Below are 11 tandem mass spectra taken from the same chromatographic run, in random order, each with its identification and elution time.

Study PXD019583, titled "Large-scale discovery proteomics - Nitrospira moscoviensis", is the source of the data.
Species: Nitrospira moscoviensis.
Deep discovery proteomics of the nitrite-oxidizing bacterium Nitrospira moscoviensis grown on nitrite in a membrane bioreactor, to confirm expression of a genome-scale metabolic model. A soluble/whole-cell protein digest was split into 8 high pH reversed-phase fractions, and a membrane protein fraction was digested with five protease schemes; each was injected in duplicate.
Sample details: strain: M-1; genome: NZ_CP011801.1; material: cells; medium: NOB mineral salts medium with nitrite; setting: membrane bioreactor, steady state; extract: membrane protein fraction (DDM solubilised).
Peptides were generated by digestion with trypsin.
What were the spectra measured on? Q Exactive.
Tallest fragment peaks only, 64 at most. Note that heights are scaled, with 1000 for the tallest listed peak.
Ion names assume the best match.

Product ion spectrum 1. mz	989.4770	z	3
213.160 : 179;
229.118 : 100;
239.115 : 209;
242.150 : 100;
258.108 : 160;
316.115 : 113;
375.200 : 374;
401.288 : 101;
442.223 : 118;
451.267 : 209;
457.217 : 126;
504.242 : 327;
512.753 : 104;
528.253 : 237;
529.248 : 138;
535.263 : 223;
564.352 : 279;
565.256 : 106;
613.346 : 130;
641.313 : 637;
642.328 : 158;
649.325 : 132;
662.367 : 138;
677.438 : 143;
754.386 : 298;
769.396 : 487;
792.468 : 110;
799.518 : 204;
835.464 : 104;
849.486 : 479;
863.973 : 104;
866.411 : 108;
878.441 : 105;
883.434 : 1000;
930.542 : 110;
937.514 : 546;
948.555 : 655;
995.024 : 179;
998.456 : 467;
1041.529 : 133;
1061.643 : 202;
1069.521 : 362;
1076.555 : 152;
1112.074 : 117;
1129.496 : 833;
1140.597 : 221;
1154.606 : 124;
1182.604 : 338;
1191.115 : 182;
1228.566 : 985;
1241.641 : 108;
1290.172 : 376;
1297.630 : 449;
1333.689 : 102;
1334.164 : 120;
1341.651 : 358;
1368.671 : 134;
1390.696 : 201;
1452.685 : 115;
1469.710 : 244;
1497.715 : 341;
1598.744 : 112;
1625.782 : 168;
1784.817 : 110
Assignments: y3 at 375.200, y4 at 504.242, y6 at 754.386, y8 at 998.456, y9 at 1129.496, y9++ at 565.256, y10 at 1228.566, y11 at 1341.651, y12 at 1469.710, y13 at 1598.744, y15 at 1784.817, b4 at 457.217, b5 at 528.253, b7 at 769.396, b8 at 883.434, b8++ at 442.223, b9 at 1069.521, b9++ at 535.263, b10 at 1182.604, b11 at 1297.630, b11++ at 649.325, b12 at 1368.671, b13 at 1497.715, b14 at 1625.782, y12-NH3 at 1452.685, b8-NH3 at 866.411, a9 at 1041.529, a10 at 1154.606, int IV at 213.160, int LD at 229.118, int LQ at 242.150, int EQ at 258.108, int DAE at 316.115
Best match: RDGQALQNWLDAEQIVMDEIHEARE (very high)
tR = 38.5 min

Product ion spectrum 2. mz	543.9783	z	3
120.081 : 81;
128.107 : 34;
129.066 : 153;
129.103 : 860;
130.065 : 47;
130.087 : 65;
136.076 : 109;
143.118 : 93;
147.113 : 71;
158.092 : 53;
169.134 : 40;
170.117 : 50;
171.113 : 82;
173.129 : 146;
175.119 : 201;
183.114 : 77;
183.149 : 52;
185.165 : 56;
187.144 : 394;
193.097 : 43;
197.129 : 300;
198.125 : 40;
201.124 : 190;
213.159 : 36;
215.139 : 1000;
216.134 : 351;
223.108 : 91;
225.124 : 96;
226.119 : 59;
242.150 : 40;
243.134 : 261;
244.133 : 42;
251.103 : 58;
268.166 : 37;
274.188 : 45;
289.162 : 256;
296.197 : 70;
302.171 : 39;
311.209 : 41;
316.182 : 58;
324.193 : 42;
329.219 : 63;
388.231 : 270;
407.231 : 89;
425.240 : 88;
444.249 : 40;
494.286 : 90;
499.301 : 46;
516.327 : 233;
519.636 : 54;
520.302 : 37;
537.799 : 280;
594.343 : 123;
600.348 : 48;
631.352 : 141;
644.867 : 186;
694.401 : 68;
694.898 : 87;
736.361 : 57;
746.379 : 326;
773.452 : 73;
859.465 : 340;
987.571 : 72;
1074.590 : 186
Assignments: y1 at 175.119, y3 at 289.162, y4 at 388.231, y5 at 516.327, y6 at 631.352, y6++ at 316.182, y7 at 746.379, y8 at 859.465, y9 at 987.571, y9++ at 494.286, y10 at 1074.590, y10++ at 537.799, y11++ at 594.343, y12++ at 644.867, y13++ at 694.401, b2 at 243.134, y1-NH3 at 158.092, y5-NH3 at 499.301, b2-H2O at 225.124, b3-H2O at 324.193, b4-H2O at 425.240, a2 at 215.139, int VT-CO at 173.129, int VT-H2O at 183.114, int IV-CO at 185.165, int SK-H2O at 198.125, int VT at 201.124, int IV at 213.159, int SK at 216.134, int TIS at 302.171, int ISK-H2O at 311.209, int ISK at 329.219, int SKID at 444.249, y13++ isotope at 694.898
Best match: EIVTISKIDDKVGGR (very high)
tR = 18.0 min

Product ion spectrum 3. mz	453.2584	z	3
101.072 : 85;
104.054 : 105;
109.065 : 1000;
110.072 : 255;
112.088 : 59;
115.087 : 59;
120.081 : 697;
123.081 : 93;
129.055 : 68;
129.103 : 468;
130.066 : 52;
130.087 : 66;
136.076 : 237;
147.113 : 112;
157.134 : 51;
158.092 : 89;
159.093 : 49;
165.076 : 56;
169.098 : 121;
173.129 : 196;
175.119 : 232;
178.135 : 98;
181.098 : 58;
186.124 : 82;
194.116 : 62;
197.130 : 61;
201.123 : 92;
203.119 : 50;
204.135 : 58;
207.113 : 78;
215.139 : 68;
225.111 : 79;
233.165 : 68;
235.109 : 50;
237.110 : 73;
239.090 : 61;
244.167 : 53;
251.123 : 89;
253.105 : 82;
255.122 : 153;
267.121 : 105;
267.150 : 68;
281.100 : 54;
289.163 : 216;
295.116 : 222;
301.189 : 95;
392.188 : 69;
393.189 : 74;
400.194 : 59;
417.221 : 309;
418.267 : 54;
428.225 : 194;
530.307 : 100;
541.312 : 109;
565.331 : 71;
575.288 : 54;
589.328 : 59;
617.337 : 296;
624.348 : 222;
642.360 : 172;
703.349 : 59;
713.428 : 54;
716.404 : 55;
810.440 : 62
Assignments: y1 at 175.119, y3 at 289.163, y4 at 417.221, y5 at 530.307, y6 at 617.337, y7 at 716.404, b4 at 428.225, b5 at 541.312, b6 at 642.360, y1-NH3 at 158.092, y4-NH3 at 400.194, b6-H2O at 624.348, b8-H2O at 810.440, Imm-Q at 101.072, Imm-R-NH3 at 112.088
Best match: GRVDLTVSLQGGR (very high)
tR = 18.2 min

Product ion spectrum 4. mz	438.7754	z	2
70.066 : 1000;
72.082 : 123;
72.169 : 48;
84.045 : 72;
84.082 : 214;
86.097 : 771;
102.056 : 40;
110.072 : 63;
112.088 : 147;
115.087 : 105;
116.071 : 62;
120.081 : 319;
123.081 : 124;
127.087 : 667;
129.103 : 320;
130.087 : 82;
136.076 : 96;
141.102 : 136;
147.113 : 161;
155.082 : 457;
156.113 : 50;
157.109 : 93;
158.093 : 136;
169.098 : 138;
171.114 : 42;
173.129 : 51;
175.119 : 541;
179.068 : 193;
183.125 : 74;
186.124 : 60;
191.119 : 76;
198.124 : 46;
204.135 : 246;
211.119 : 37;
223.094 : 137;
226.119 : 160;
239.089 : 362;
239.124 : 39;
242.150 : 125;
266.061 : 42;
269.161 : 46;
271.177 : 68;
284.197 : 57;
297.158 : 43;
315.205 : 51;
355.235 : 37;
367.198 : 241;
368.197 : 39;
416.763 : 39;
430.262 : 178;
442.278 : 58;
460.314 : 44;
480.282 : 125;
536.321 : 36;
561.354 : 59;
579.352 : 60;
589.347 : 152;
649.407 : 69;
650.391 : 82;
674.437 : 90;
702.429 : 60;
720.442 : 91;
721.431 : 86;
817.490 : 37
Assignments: y1 at 175.119, y4 at 536.321, y5 at 649.407, y6 at 720.442, b4 at 442.278, b5 at 589.347, b6 at 702.429, y1-H2O at 157.109, y1-NH3 at 158.093, y2-NH3 at 271.177, b2-NH3 at 211.119, a5 at 561.354, a6 at 674.437, precursor-NH3++ at 430.262, Imm-L/I at 86.097, Imm-R-NH3 at 112.088, Imm-F at 120.081
Best match: RALTFLR (very high)
tR = 14.7 min

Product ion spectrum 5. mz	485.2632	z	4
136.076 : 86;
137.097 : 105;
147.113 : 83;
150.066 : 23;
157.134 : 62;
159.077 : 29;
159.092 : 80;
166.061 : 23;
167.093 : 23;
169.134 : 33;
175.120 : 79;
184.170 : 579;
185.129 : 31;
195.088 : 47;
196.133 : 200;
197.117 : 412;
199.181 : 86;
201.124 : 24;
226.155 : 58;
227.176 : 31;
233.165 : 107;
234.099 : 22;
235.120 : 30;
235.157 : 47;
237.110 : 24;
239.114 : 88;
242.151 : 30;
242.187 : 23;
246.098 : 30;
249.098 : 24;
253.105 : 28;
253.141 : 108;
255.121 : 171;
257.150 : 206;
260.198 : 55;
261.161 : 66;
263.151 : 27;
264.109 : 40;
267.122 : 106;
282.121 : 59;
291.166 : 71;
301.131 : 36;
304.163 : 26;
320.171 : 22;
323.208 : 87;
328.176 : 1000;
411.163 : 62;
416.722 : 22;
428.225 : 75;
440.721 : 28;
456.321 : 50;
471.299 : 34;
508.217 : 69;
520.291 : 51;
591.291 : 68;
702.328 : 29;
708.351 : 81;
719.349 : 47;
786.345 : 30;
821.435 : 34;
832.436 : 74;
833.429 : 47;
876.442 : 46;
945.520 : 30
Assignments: y1 at 147.113, y3 at 291.166, y4 at 428.225, y5 at 591.291, y6 at 719.349, y7 at 832.436, y7++ at 416.722, y8 at 945.520, b3 at 282.121, b4 at 411.163, b5 at 508.217, b8++ at 440.721, y6-NH3 at 702.328, b3-H2O at 264.109, Imm-Y at 136.076
Best match: GSHEPPKFIILQYHGSK (very high)
tR = 18.1 min

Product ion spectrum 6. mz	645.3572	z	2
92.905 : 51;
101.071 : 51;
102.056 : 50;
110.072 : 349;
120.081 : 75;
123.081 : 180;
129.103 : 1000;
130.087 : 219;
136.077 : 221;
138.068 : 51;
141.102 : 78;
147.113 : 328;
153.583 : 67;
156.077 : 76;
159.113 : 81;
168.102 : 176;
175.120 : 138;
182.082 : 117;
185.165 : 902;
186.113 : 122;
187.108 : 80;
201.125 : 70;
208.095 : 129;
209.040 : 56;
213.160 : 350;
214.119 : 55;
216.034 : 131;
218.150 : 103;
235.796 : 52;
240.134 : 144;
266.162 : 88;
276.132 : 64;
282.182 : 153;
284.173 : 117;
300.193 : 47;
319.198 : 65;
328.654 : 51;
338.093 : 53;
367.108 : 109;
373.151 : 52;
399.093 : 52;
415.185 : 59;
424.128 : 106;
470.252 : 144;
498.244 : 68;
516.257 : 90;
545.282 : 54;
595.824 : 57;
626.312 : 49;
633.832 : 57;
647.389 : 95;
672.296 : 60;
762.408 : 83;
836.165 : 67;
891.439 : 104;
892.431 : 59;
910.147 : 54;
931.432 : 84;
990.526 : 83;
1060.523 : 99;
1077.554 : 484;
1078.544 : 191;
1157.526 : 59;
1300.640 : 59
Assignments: y1 at 147.113, y2 at 218.150, y3 at 319.198, y6 at 647.389, y7 at 762.408, y9 at 990.526, y10 at 1077.554, y11++ at 595.824, b2 at 213.160, b3 at 300.193, y1-H2O at 129.103, y1-NH3 at 130.087, y2-NH3 at 201.125, y10-NH3 at 1060.523, b3-H2O at 282.182, a2 at 185.165, Imm-E at 102.056
Best match: VLSVEDRTATAK (very high)
tR = 10.4 min

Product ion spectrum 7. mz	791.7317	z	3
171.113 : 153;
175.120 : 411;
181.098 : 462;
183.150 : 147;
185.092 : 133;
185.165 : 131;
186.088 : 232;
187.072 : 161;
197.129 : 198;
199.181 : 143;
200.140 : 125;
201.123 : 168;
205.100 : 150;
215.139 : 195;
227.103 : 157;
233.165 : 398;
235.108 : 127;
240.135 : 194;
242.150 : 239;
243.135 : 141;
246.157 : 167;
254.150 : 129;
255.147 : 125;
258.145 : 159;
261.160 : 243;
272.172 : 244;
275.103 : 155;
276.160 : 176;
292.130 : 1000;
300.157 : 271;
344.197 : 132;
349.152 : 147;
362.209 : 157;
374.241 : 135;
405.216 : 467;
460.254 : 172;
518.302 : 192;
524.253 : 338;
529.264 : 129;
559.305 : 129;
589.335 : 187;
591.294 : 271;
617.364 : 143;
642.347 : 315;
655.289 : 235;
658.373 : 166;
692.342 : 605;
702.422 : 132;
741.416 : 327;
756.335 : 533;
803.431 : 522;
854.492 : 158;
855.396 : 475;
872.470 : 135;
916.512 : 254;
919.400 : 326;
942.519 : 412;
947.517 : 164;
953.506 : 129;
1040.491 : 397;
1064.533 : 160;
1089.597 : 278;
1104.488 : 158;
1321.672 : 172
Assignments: y1 at 175.120, y4 at 524.253, y5 at 655.289, y6 at 756.335, y7 at 919.400, y9 at 1104.488, b2 at 292.130, b3 at 405.216, b4 at 518.302, y4-CH4SO at 460.254, y5-CH4SO at 591.294, y6-CH4SO at 692.342, y14-H2O++ at 855.396, b2-NH3 at 275.103, b9-NH3 at 1089.597, b17-H2O++ at 1040.491, int YGQ at 349.152
Best match: YQIIKELFAYGQYTMTM(ox)TR (high)
tR = 37.8 min

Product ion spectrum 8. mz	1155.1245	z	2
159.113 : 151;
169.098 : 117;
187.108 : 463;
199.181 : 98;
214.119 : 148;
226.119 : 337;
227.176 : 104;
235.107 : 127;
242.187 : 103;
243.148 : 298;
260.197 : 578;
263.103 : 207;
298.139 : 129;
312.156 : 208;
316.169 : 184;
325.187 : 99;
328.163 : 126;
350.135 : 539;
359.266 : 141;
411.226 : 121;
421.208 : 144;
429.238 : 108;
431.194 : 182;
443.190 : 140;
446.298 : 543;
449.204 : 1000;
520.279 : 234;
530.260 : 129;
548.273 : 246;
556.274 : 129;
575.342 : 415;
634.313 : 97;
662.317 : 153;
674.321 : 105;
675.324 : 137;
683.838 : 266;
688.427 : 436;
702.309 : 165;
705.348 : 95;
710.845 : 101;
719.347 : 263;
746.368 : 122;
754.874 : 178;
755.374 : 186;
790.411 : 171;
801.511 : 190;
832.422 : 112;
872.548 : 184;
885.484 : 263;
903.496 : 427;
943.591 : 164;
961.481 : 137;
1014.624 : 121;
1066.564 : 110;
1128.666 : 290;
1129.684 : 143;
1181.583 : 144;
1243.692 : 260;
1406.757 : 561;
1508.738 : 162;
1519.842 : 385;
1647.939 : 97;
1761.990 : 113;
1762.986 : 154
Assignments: y2 at 260.197, y3 at 359.266, y4 at 446.298, y5 at 575.342, y6 at 688.427, y7 at 801.511, y8 at 872.548, y9 at 943.591, y10 at 1014.624, y11 at 1128.666, y12 at 1243.692, y13 at 1406.757, y14 at 1519.842, y15 at 1647.939, y16 at 1761.990, b2 at 187.108, b4 at 449.204, b5 at 548.273, b6 at 662.317, b7 at 790.411, b8 at 903.496, b9 at 1066.564, b10 at 1181.583, b12++ at 683.838, b14 at 1508.738, b14++ at 754.874, y2-H2O at 242.187, b2-H2O at 169.098, b3-H2O at 316.169, b4-H2O at 431.194, b5-H2O at 530.260, b8-H2O at 885.484, b12-NH3++ at 675.324, b13-NH3++ at 710.845, b14-NH3++ at 746.368, a2 at 159.113, a4 at 421.208, a5 at 520.279, int II-CO at 199.181, int VN at 214.119, int II at 227.176, int SF at 235.107, int FD at 263.103, int NAAA at 328.163, int SFD at 350.135, int IESV at 429.238, b14++ isotope at 755.374, y16 isotope at 1762.986
Best match: VSFDVNKLYDNAAAIIESVIK (very high)
tR = 41.0 min

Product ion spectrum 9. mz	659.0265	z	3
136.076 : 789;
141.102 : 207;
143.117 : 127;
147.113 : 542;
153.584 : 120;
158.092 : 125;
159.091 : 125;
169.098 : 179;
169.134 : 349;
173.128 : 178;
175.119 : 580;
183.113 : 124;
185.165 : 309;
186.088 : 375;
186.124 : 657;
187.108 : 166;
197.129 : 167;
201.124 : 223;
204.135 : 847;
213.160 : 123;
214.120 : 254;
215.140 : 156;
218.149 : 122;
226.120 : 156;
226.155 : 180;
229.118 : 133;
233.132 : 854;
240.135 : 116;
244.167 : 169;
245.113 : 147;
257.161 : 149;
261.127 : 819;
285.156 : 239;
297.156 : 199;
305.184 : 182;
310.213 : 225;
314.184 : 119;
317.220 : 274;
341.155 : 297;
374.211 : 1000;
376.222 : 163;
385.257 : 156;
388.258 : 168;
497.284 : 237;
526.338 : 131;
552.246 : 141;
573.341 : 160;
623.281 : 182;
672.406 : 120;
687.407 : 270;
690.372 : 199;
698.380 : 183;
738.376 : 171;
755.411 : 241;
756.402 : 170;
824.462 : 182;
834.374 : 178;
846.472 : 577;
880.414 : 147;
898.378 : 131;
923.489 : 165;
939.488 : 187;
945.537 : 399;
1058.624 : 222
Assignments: y1 at 147.113, y2 at 204.135, y3 at 317.220, y4 at 388.258, y7 at 687.407, y8 at 824.462, y9 at 939.488, b2 at 186.124, b3 at 314.184, b5 at 526.338, b7 at 698.380, b8 at 755.411, b10 at 923.489, y2-NH3 at 187.108, b2-NH3 at 169.098, b3-NH3 at 297.156, b8-NH3 at 738.376, int GPA at 226.120, int GQV at 285.156
Best match: KGQVLGDGPAIDHGELALGK (very high)
Looks chimeric with: M(ox)ILVGVTGGVATGK (2+, m/z 659.88): b2 at 261.127, y3 at 305.184, b3 at 374.211, y4 at 376.222, y10 at 846.472, y11 at 945.537, y12 at 1058.624
tR = 20.3 min

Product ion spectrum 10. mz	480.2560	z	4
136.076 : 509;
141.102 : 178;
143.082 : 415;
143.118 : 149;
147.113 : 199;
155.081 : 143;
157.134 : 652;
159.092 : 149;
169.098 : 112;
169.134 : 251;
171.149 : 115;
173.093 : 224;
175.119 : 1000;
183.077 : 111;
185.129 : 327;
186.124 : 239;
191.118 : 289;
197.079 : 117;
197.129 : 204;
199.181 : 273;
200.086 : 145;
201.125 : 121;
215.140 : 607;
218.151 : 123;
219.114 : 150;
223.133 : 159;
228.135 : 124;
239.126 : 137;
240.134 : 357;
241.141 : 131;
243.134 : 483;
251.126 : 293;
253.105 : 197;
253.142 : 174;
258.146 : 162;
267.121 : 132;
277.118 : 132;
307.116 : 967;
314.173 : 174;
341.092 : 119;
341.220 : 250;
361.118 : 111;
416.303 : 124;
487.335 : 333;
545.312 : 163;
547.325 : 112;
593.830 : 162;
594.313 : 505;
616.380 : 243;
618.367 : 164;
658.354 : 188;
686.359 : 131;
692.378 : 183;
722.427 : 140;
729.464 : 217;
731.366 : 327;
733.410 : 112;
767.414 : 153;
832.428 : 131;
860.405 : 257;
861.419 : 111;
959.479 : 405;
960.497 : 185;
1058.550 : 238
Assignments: y1 at 175.119, y5 at 594.313, y6 at 731.366, y7 at 860.405, y8 at 959.479, y9 at 1058.550, y10++ at 593.830, y11++ at 658.354, y13++ at 767.414, b2 at 143.082, int AIE at 314.173
Best match: AAIEAFEKVVEHNPAHR (very high)
tR = 21.2 min

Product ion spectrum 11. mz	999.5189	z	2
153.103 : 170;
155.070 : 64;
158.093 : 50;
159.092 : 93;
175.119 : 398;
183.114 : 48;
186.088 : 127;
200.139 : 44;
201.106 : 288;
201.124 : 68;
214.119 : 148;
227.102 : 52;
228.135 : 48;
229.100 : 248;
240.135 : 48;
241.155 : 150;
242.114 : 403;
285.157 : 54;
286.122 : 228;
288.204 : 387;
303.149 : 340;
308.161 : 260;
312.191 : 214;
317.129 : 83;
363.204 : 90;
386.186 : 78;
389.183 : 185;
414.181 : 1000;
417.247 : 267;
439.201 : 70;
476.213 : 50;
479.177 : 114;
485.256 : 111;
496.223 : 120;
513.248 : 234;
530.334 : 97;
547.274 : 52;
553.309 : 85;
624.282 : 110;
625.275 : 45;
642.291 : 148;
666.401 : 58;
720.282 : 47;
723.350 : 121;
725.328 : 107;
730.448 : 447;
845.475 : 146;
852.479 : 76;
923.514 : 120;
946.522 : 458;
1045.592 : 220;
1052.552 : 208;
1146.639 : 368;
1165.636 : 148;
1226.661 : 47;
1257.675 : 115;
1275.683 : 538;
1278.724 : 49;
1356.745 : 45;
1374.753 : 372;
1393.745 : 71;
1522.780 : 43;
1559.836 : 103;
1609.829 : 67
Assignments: y1 at 175.119, y2 at 288.204, y3 at 417.247, y4 at 530.334, y6 at 730.448, y7 at 845.475, y8 at 946.522, y9 at 1045.592, y10 at 1146.639, y11 at 1275.683, y12 at 1374.753, y14 at 1559.836, b3 at 308.161, b4 at 439.201, b5 at 496.223, b6 at 624.282, b7 at 723.350, y1-NH3 at 158.093, y11-H2O at 1257.675, y12-H2O at 1356.745, a2 at 183.114, int GQ at 186.088, int QV-CO at 200.139, int PM-CO at 201.106, int TV at 201.124, int QV at 228.135, int PM at 229.100, int GQV at 285.157, int PMG at 286.122, int MGQ at 317.129, int PMGQ at 414.181, int PMGQV at 513.248, int PMGQVE at 642.291
Best match: (pyro)-QVPMGQVETVTDSLIELR (very high)
tR = 40.2 min